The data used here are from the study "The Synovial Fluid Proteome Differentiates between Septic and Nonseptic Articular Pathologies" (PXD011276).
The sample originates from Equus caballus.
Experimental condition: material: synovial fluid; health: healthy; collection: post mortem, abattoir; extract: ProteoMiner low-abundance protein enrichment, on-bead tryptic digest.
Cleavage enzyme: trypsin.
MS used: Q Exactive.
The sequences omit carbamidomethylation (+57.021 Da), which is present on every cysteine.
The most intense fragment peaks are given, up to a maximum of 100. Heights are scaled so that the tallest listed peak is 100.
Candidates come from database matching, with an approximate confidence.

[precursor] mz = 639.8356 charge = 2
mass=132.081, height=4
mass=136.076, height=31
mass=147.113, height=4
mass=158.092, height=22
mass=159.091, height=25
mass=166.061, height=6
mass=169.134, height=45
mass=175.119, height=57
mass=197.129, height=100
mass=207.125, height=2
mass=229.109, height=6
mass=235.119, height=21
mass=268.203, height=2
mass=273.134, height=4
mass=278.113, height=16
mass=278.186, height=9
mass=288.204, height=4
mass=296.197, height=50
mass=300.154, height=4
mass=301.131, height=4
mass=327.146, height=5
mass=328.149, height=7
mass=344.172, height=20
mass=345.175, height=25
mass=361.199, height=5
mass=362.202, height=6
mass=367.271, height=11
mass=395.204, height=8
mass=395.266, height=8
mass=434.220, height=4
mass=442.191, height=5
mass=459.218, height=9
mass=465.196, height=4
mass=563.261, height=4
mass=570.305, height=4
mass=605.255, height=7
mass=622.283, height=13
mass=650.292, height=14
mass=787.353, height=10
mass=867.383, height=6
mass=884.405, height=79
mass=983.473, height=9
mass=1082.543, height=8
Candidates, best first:
1. VPVVPHSECVR (0.99)
Molecular formula: C55H91N17O16S | Theoretical neutral mass: 1277.6550 Da | Precursor mass error: +1.3 ppm | Bonds covered: 8 of 10 | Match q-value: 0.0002 | Source protein: Vitamin K-dependent protein C (PROC, Q28380) | Protein's organism: Equus caballus | Observed mass: 1277.657 Da
Interpreted peaks:
175.12	y1
434.22	y3
563.26	y4
650.29	y5
787.35	y6
884.41	y7
983.47	y8
1082.54	y9
197.13	b2
296.20	b3
395.27	b4
158.09	y1-NH3
867.38	y7-NH3
278.19	b3-H2O
169.13	a2
268.20	a3
367.27	a4
207.13	PH-CO internal
235.12	PH internal